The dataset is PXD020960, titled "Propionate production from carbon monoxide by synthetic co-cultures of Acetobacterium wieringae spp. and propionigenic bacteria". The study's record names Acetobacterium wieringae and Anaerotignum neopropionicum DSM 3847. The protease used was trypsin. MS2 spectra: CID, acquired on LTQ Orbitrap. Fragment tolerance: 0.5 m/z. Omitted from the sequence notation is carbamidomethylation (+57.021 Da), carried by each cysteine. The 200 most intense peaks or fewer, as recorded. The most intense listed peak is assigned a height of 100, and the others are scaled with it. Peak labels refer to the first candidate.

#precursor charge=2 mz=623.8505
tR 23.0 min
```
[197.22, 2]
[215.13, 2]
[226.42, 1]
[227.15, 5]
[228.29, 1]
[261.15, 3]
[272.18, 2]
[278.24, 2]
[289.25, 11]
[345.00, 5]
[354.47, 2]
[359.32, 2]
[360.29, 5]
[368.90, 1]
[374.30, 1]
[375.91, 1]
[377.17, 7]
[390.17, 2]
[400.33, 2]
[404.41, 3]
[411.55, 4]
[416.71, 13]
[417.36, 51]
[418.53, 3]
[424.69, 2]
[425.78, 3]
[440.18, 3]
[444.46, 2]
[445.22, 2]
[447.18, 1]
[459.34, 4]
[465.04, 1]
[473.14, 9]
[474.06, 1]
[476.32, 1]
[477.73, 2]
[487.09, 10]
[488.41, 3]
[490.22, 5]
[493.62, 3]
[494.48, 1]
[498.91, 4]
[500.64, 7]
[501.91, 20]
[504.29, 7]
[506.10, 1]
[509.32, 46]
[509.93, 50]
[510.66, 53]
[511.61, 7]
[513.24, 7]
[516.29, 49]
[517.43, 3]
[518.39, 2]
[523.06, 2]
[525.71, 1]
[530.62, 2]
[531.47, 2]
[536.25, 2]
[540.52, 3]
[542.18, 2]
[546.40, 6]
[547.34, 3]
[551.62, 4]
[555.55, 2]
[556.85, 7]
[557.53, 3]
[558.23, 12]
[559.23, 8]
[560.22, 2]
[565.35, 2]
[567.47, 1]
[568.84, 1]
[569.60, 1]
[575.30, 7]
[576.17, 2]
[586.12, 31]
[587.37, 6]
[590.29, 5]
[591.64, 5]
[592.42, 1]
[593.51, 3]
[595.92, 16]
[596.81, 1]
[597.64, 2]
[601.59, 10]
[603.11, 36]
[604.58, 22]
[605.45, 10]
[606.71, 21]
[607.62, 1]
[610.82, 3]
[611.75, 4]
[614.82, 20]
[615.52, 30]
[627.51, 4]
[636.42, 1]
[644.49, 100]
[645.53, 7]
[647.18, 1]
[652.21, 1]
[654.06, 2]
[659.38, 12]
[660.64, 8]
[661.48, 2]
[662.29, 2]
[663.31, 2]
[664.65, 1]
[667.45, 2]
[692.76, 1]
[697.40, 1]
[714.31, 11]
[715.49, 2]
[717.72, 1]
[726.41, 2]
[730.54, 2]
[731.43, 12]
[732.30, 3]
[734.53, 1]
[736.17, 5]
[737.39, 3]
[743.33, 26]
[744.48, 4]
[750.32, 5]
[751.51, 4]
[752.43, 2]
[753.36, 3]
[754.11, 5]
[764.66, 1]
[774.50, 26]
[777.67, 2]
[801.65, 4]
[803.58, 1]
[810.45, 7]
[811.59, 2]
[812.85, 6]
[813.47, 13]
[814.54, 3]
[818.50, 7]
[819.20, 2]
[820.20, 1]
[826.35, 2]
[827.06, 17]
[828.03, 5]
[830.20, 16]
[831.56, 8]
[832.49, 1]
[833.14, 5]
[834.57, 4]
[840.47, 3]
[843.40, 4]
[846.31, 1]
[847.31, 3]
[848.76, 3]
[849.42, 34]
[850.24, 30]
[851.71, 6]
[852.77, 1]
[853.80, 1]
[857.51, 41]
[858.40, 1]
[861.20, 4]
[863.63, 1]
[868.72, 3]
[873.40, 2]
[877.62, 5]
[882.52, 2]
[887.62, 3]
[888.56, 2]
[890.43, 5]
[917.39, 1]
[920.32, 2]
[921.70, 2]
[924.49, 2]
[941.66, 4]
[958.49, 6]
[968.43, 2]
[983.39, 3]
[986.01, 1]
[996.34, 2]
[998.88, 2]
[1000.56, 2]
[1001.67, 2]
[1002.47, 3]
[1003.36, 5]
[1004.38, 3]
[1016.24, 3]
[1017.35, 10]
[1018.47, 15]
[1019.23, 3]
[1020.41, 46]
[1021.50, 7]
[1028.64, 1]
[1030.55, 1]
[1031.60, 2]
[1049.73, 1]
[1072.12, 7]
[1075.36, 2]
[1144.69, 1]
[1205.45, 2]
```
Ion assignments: 227.15 (b2); 289.25 (y2); 417.36 (y3); 418.53 (y3 iso1); 487.09 (b4-NH3); 504.29 (b4); 510.66 (y8^2+); 516.29 (y4); 517.43 (y4 iso1); 603.11 (b5); 614.82 (precursor-H2O^2+); 644.49 (y5); 645.53 (y5 iso1); 714.31 (b6-NH3); 715.49 (b6-NH3 iso1); 731.43 (b6); 732.30 (b6 iso1); 743.33 (y6); 744.48 (y6 iso1); 813.47 (b7-NH3); 814.54 (b7-NH3 iso1); 830.20 (b7); 857.51 (y7); 858.40 (y7 iso1); 958.49 (b8); 1020.41 (y8); 1021.50 (y8 iso1)
Candidate: LLYNVQVQNR
Posterior probability: 99%
Mods: none | Theoretical neutral mass: 1245.6830 Da | Explained intensity: 39% | Cleavages seen: 7 of 9 | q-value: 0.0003 | Protein match: Ig domain-containing protein (FXB42_07885, A0A5D0WN88) | Location: 133-142 | Taxon: Acetobacterium wieringae | Observed mass: 1245.686 Da